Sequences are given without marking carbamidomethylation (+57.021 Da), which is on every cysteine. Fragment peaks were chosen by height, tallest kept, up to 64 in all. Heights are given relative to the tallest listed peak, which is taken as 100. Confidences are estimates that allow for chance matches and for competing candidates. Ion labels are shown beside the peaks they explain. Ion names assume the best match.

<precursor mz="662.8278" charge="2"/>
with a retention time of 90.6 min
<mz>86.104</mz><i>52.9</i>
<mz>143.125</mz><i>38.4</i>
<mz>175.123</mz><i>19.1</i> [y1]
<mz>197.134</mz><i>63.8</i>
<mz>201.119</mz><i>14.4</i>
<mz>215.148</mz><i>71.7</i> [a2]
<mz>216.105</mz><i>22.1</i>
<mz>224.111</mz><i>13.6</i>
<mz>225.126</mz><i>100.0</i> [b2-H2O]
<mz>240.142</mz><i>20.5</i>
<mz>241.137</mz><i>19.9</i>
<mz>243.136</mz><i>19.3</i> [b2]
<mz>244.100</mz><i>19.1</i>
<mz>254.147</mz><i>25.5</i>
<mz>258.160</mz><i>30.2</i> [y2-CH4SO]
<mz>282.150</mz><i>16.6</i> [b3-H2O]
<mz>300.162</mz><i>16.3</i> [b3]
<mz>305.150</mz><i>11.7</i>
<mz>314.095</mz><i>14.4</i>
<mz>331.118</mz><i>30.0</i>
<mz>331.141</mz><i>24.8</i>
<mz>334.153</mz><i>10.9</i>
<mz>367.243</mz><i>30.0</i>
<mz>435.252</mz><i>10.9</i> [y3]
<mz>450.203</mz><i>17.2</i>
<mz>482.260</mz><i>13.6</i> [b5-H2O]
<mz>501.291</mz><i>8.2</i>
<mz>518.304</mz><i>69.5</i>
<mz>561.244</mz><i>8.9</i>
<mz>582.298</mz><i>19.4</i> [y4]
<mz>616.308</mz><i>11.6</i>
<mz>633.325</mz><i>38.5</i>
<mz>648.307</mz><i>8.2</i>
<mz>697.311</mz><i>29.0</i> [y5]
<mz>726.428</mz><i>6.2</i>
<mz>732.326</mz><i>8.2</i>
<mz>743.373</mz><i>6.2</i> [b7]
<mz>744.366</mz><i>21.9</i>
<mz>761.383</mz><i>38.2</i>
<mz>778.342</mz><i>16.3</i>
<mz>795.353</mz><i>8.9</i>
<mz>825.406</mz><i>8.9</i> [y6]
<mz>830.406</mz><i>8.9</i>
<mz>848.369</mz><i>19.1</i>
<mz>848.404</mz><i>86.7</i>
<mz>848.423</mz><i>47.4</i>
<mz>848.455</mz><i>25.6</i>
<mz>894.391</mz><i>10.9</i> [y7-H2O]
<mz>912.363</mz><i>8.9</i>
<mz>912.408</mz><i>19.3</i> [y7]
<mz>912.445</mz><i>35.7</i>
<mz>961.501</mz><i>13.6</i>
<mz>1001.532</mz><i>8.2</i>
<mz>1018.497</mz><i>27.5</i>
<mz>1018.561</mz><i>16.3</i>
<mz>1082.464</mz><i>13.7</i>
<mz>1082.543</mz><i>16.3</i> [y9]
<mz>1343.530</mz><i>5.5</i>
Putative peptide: ELGISQDFLM[Oxidation]R
Confidence: 99%
Mods: oxidation on M10
Formula: C57H93N15O19S
Calculated mass: 1323.6493 Da
Share of listed intensity explained: 29%
Bond coverage: 8 of 10
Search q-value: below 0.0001
Organism: Helicobacter pylori
Measured neutral mass: 1323.641 Da

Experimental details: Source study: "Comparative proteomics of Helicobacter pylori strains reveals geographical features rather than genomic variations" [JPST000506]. Conditions of this sample: organism: Helicobacter pylori. Enzymatic digestion was performed using trypsin.